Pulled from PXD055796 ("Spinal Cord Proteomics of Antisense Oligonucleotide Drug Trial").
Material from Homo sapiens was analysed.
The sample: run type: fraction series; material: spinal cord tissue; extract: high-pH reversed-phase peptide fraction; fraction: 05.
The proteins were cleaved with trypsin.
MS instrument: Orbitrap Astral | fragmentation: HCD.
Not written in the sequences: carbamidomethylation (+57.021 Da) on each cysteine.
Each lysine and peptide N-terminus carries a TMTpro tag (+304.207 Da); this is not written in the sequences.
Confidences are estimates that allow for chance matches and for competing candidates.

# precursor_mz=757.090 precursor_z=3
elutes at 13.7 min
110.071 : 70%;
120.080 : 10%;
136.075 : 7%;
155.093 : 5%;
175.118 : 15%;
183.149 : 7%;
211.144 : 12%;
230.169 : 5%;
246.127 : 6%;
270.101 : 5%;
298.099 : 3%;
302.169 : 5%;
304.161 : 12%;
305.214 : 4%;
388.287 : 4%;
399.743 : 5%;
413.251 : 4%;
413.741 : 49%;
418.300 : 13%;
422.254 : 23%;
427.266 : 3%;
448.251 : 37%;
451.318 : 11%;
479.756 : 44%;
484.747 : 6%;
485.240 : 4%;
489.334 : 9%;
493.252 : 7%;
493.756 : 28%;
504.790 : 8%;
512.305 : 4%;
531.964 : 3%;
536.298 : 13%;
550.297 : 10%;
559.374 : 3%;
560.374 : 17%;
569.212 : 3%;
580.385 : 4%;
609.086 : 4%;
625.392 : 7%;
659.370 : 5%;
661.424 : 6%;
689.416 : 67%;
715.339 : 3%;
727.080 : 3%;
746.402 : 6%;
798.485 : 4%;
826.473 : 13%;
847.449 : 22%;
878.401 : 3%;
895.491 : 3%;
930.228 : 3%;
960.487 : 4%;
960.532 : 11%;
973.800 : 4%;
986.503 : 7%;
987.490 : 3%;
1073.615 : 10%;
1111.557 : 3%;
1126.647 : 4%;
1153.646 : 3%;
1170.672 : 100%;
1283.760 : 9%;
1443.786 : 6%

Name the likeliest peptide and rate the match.
IAAEHCIPLLTSLLEER (prob. 99%)

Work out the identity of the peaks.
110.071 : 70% [Imm-H];
120.080 : 10% [?];
136.075 : 7% [?];
155.093 : 5% [?];
175.118 : 15% [y1+];
183.149 : 7% [internal IP-CO];
211.144 : 12% [internal IP];
230.169 : 5% [?];
246.127 : 6% [?];
270.101 : 5% [internal HC-CO];
298.099 : 3% [internal HC];
302.169 : 5% [internal LTS];
304.161 : 12% [y2+];
305.214 : 4% [whole tag];
388.287 : 4% [?];
399.743 : 5% [?];
413.251 : 4% [?];
413.741 : 49% [b5++];
418.300 : 13% [b1+];
422.254 : 23% [?];
427.266 : 3% [?];
448.251 : 37% [?];
451.318 : 11% [?];
479.756 : 44% [?];
484.747 : 6% [b6-H2O++];
485.240 : 4% [?];
489.334 : 9% [b2+];
493.252 : 7% [?];
493.756 : 28% [b6++];
504.790 : 8% [?];
512.305 : 4% [internal PLLTS];
531.964 : 3% [?];
536.298 : 13% [?];
550.297 : 10% [b7++];
559.374 : 3% [?];
560.374 : 17% [b3+];
569.212 : 3% [?];
580.385 : 4% [?];
609.086 : 4% [?];
625.392 : 7% [internal PLLTSL];
659.370 : 5% [y5+];
661.424 : 6% [a4+];
689.416 : 67% [b4+];
715.339 : 3% [?];
727.080 : 3% [?];
746.402 : 6% [y6+];
798.485 : 4% [?];
826.473 : 13% [b5+];
847.449 : 22% [y7+];
878.401 : 3% [?];
895.491 : 3% [?];
930.228 : 3% [?];
960.487 : 4% [?];
960.532 : 11% [y8+];
973.800 : 4% [?];
986.503 : 7% [b6+];
987.490 : 3% [?];
1073.615 : 10% [y9+];
1111.557 : 3% [?];
1126.647 : 4% [?];
1153.646 : 3% [y10-NH3+];
1170.672 : 100% [y10+];
1283.760 : 9% [y11+];
1443.786 : 6% [y12+]

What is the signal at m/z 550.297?
That's b7++ at m/z 550.297, in other words the first 7 residues (IAAEHCI), charge 2+.